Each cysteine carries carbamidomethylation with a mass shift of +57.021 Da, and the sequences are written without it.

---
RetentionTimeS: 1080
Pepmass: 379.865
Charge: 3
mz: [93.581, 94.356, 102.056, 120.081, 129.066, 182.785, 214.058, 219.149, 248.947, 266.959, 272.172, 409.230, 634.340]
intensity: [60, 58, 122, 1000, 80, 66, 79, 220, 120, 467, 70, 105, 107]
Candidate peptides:
1. FVAGEPQHPR, 0.90
Elemental formula: C51H76N16O14 | Intensity explained: 67% | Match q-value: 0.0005 | Neutral mass: 1136.573 Da
Fragment matches:
- 102.056: Imm-E
- 120.081: Imm-F
- 129.066: int AG
- 219.149: a2
- 272.172: y2
- 409.230: y3
- 634.340: y5

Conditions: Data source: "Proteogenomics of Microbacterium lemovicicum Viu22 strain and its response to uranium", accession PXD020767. Source species: Microbacterium sp. LEw-1055. Proteins separated by SDS-PAGE, bands sliced and digested with trypsin; peptides analysed by nanoLC-MS/MS on a Q Exactive HF with a 180-min gradient. Proteolysis: trypsin. The experiment used Q Exactive HF as its mass spectrometer.